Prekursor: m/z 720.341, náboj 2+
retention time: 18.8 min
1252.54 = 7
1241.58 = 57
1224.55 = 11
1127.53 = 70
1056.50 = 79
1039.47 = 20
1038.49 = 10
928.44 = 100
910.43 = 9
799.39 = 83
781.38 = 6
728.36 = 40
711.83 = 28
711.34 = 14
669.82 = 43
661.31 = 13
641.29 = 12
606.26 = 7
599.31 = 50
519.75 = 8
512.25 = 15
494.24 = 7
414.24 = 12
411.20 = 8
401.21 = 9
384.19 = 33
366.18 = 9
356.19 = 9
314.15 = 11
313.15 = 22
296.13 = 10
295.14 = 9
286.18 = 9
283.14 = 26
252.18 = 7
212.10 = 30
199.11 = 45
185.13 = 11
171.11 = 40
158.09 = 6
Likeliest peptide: TPNAQEAEGQQTR(+10)
Est. probability: 99%
Mods: a heavy SILAC label on R13; Explained intensity: 96%; Backbone bonds with an ion: 11 of 12; Measured neutral mass: 1438.667 Da; Order not shown by the fragments: G9-Q10
Fragment assignments:
- 185.13: y1
- 286.18: y2
- 414.24: y3
- 599.31: y5
- 728.36: y6
- 799.39: y7
- 928.44: y8
- 1056.50: y9
- 1127.53: y10
- 1241.58: y11
- 669.82: y12^2+
- 199.11: b2
- 313.15: b3
- 384.19: b4
- 512.25: b5
- 641.29: b6
- 781.38: y7-H2O
- 910.43: y8-H2O
- 1038.49: y9-H2O
- 1039.47: y9-NH3
- 519.75: y9-H2O^2+
- 1224.55: y11-NH3
- 661.31: y12-NH3^2+
- 295.14: b3-H2O
- 296.13: b3-NH3
- 366.18: b4-H2O
- 494.24: b5-H2O
- 171.11: a2
- 356.19: a4
- 711.34: precursor-H2O^2+
- 711.83: precursor-NH3^2+
- 212.10: int. PN
- 283.14: int. PNA
- 314.15: int. NAQ
- 411.20: int. PNAQ

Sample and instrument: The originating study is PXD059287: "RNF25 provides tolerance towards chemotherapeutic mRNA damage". Source organism: Homo sapiens. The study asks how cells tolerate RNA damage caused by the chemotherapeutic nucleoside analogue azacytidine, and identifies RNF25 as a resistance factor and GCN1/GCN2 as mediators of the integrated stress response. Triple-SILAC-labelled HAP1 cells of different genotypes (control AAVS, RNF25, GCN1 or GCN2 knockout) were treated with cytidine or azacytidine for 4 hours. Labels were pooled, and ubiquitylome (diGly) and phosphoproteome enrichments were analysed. Sample conditions: strain: HAP1; material: cells; dose: 5 µM; time: 4 hours; extract: diGly (ubiquitin remnant) peptide enrichment. Digestion enzyme: trypsin. Measured on Q Exactive Plus (HCD).